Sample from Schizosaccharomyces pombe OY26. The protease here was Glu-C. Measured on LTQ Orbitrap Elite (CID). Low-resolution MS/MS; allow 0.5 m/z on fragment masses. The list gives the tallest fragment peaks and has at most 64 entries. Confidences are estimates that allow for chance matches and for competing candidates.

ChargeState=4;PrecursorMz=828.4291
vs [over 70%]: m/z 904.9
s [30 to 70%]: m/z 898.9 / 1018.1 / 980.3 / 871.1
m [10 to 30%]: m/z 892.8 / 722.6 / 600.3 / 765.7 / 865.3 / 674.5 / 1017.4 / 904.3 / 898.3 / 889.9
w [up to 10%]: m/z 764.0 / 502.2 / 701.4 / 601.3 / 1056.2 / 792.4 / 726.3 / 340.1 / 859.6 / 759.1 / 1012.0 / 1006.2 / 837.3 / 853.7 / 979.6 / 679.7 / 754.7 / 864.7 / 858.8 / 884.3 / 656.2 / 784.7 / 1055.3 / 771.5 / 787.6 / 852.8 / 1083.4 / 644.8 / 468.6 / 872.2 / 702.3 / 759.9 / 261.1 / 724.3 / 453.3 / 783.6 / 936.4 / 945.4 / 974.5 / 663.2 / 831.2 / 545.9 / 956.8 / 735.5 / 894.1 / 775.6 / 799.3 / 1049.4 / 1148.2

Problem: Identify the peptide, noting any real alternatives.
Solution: RGPIKAVKYSPIHADAPSFEEQSTTPEILE
Estimated confidence: near certain
Could also be: n/a

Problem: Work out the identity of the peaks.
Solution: b25^3 (904.9), b24^3 (871.1), b17-H2O^2 (892.8), b7 or b20^3 (722.6), y5 (600.3), b21^3 (765.7), y9 (1017.4), y6 (701.4), y5 M+1 (601.3), y6 M+1 (702.3), y2 (261.1)

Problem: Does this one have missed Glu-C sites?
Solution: 3, after E20, E21 and E27.

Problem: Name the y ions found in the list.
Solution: y2, y5, y6 and y9.